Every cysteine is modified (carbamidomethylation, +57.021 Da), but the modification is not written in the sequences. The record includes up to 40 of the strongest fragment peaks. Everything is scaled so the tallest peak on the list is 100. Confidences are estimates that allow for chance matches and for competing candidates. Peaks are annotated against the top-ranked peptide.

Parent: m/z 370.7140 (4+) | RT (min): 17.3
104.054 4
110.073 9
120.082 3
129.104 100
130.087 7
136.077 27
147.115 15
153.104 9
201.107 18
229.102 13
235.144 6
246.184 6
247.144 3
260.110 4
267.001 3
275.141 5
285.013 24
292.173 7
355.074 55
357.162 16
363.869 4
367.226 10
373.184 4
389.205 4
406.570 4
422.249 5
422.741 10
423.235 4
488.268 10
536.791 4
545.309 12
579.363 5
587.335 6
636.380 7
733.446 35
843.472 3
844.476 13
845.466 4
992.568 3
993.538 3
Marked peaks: 104.054 is imm(M), 110.073 is imm(H), 129.104 is y1-18, 130.087 is y1-17, 136.077 is imm(Y), 147.115 is y1, 235.144 is a2, 246.184 is y2, 357.162 is internal-PMQ, 363.869 is y10^3+, 367.226 is y7^2+, 406.570 is y11^3+, 422.741 is y8-17^2+, 488.268 is y9-17^2+, 536.791 is y10-17^2+, 545.309 is y10^2+, 579.363 is y5, 587.335 is internal-PGPHVV, 636.380 is y6, 733.446 is y7, 844.476 is y8-17
ID: VYKPMQPGPHVVK (0.99)
Monoisotopic mass: 1478.8068 Da; Share of listed intensity explained: 64%; Bond coverage: 7 of 12; Organism: Homo sapiens; Measured neutral mass: 1478.827 Da; Peptide ends: one end was not made by the enzyme

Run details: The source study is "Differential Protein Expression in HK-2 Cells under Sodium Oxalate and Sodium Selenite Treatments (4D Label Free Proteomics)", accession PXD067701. Organism: Homo sapiens. The proteins underwent trypsin digestion. Measured on Q Exactive (HCD).